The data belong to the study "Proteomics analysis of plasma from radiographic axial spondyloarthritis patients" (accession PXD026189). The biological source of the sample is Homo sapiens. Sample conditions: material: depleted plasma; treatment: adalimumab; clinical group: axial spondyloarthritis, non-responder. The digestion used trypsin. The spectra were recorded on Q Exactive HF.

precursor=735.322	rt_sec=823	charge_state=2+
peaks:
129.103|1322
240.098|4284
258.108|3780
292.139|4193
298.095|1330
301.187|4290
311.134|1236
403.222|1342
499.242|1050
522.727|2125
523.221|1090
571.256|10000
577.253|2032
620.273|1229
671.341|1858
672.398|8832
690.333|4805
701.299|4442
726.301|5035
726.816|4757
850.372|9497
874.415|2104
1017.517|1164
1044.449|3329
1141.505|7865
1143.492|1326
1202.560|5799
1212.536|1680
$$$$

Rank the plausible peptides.
EQAPH(+57.02)C(+57.02)IC(+57.02)ANGR (very likely, 90%)

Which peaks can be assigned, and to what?
| m/z | ion |
|---|---|
| 571.256 | y9(2+) |
| 850.372 | y7 |
| 1141.505 | y9 |
| 690.333 | y6 |
| 726.816 | precursor-NH3(2+) |
| 240.098 | b2-H2O |
| 292.139 | int. PH(+57.02) |
| 258.108 | b2 |
| 1044.449 | y8 |
| 522.727 | y8(2+) |
| 577.253 | y5 |
| 1212.536 | y10 |
| 311.134 | b3-H2O |
| 620.273 | b5 |